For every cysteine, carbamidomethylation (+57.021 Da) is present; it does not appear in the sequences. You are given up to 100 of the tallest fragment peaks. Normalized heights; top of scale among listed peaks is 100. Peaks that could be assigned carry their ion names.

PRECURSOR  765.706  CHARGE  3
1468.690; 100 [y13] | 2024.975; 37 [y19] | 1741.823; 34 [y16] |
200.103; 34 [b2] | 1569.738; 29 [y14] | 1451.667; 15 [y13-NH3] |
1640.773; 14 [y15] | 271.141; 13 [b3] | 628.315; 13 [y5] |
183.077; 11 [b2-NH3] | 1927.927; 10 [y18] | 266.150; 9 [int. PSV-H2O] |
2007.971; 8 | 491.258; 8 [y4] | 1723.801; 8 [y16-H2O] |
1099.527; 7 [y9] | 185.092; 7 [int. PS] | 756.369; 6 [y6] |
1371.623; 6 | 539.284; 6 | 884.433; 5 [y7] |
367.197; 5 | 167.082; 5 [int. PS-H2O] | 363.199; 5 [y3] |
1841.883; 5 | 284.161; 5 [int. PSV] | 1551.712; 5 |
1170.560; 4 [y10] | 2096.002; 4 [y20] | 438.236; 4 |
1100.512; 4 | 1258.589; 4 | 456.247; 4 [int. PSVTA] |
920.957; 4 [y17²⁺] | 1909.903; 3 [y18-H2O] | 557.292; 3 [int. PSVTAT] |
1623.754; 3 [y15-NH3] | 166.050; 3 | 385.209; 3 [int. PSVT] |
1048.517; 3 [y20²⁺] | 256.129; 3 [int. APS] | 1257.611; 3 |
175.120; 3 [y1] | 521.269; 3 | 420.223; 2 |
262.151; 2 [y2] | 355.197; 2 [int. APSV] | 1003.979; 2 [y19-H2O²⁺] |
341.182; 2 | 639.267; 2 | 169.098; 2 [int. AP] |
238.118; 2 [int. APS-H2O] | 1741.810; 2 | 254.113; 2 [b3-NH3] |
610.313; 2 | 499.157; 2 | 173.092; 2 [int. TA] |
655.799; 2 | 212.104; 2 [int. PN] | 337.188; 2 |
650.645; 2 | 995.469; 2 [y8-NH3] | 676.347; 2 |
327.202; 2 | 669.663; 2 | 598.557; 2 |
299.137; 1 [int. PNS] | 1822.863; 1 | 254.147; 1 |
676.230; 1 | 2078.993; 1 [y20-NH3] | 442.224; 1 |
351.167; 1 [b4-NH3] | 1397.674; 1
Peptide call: AQAPSVTATPNSASQQQHQTSR
How sure: 99%
PTMs: none
Molecular formula: C92H151N33O36
Theoretical neutral mass: 2294.0999 Da
Matched intensity: 84%
Cleavages seen: 17 of 21
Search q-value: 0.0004
Protein match: RNA polymerase II degradation factor 1 (SMACR_00817, A0A8S9A1L1)
Location: 376-397
Protein's organism: Sordaria macrospora

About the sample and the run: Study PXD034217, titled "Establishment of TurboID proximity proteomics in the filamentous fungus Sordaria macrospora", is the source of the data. Species sampled: Sordaria macrospora. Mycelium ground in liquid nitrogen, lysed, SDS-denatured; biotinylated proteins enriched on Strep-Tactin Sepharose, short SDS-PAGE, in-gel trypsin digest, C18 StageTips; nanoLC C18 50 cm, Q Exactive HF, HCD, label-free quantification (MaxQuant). Conditions of this sample: material: mycelium; medium: Sordaria Westergaard's medium with 50 nM biotin and 40 mg/L arginine; time: 4 days growth; treatment: biotin boost 10 µM, 30 min; extract: biotin affinity purification (Strep-Tactin). Protease for the digest: trypsin. Analysis was carried out on Q Exactive HF. The software merged each recognised isotope cluster into one peak at charge 1.